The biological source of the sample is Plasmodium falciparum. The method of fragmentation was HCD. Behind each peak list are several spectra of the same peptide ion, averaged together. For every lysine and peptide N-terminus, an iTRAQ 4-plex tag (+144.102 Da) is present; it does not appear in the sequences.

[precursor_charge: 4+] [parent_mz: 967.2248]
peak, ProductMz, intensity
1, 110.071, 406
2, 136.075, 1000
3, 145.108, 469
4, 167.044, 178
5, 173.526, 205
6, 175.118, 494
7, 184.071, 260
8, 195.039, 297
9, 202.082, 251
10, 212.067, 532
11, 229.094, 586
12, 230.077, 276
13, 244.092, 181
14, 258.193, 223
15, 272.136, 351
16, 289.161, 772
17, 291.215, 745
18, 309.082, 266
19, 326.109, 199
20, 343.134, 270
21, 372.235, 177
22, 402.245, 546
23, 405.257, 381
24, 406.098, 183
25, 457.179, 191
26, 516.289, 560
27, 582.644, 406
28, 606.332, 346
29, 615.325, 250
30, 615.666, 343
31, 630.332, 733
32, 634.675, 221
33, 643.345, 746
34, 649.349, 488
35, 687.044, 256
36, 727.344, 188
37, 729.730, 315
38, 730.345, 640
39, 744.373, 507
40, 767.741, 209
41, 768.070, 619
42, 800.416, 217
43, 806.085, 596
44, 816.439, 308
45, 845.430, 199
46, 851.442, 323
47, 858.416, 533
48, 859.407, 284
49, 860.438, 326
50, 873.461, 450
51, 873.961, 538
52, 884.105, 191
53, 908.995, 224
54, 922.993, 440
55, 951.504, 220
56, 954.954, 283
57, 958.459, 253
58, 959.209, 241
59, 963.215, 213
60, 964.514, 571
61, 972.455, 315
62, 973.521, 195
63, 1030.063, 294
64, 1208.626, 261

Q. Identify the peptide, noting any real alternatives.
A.
* INNEDNKNKENVTIQDNYSNNNNNNNINR, probability 99%

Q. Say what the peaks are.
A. 136.08 -> imm. Y, 145.11 -> cleaved tag, 175.12 -> y1, 184.07 -> int SN-H2O, 202.08 -> int SN, 229.09 -> int NN, 230.08 -> int DN, 244.09 -> int NE, 258.19 -> b1, 272.14 -> y2-NH3, 289.16 -> y2, 343.13 -> int NNN, 372.24 -> b2, 402.25 -> y3, 457.18 -> int NNNN, 516.29 -> y4, 582.64 -> b11³⁺, 615.33 -> b4, 615.67 -> b12³⁺, 630.33 -> y5, 649.35 -> b13³⁺, 687.04 -> b14³⁺, 727.34 -> y6-NH3, 729.73 -> b15³⁺, 730.35 -> b5, 744.37 -> y6, 768.07 -> b16³⁺, 806.09 -> b17³⁺, 816.44 -> b10²⁺, 858.42 -> y7, 859.41 -> y7 M+1, 860.44 -> b18³⁺, 873.46 -> b11²⁺, 873.96 -> b11²⁺ M+1, 922.99 -> b12²⁺, 964.51 -> b13-H2O²⁺, 972.46 -> y8, 973.52 -> b13²⁺, 1030.06 -> b14²⁺, 1208.63 -> b17²⁺

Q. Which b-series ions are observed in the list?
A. b1, b2, b4, b5, b10, b11, b12, b13, b14, b15, b16, b17 and b18.